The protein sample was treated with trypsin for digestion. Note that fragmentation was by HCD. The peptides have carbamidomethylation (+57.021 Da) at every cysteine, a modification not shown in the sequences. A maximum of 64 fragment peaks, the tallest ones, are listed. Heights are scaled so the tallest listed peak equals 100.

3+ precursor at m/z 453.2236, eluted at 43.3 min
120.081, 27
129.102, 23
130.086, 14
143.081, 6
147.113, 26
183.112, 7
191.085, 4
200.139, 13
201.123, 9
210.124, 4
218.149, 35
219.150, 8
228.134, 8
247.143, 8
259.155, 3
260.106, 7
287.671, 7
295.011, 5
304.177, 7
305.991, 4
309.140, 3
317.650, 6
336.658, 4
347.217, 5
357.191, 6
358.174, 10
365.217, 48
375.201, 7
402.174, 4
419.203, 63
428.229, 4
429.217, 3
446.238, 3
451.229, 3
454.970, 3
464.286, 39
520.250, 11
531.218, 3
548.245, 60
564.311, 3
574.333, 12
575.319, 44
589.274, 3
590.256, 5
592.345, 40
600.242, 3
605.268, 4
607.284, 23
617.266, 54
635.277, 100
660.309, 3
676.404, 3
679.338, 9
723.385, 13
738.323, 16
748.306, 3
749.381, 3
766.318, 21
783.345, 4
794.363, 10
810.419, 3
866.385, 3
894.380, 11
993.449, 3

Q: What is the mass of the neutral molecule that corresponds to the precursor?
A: The neutral mass is 1356.649 Da, from (m/z − 1.00728) × 3.

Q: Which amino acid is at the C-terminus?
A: Lysine, i.e. K.

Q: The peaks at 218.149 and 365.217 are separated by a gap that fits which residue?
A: Peak-to-peak difference 147.068; matches phenylalanine (F), residue mass 147.068.

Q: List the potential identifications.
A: RFDESMQVFAK - 99%

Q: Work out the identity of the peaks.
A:
147.113 y1
218.149 y2
365.217 y3
183.112 y3(2+)
464.286 y4
592.345 y5
723.385 y6
810.419 y7
304.177 b2
419.203 b3
548.245 b4
635.277 b5
766.318 b6
894.380 b7
993.449 b8
129.102 y1-H2O
130.086 y1-NH3
200.139 y2-H2O
201.123 y2-NH3
575.319 y5-NH3
402.174 b3-NH3
531.218 b4-NH3
617.266 b5-H2O
309.140 b5-H2O(2+)
748.306 b6-H2O
520.250 a4
607.284 a5
738.323 a6
866.385 a7
219.150 int VF-CO
228.134 int QV
247.143 int VF
260.106 int MQ
375.201 int QVF
446.238 int QVFA
120.081 imm(F)

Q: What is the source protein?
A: Vam6/Vps39-like protein (VPS39, Q96JC1), residues 361 to 371.

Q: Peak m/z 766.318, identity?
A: Assignment for m/z 766.318: b6, i.e. the first 6 residues (RFDESM), charge 1+.